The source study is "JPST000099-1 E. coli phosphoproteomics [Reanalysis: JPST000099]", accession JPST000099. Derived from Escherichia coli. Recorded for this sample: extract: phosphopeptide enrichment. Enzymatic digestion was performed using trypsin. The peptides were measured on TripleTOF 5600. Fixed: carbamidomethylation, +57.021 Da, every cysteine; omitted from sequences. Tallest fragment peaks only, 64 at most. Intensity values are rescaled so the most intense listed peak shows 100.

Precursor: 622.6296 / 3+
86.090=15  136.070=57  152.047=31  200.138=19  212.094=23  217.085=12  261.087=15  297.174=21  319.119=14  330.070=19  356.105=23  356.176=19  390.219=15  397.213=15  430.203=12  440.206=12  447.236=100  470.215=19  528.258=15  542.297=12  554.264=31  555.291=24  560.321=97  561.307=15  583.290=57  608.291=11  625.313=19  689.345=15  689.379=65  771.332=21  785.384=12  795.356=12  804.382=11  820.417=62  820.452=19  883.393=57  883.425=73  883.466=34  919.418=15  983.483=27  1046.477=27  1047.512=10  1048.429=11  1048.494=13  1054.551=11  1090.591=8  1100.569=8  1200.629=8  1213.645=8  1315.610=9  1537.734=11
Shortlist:
- (pyro)-QFPNIDNAYMELGTNR | 90%
Molecular formula: C81H120N22O27S
Calculated monoisotopic mass: 1864.8414 Da
Intensity explained: 43%
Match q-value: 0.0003
Precursor neutral mass: 1864.867 Da
Order not fixed by the main ion series: Q1-F2, P3-I5, D6-A8, T14-R16
Fragment annotation: 447.24 y4, 560.32 y5, 820.42 y7, 583.29 b5, 883.39 b8, 554.26 internal-PNIDN, 983.48 y8, 1046.48 b9, 555.29 a5, 390.22 y3, 689.35 y6, 430.20 y4-NH3, 542.30 y5-H2O, 804.38 y14++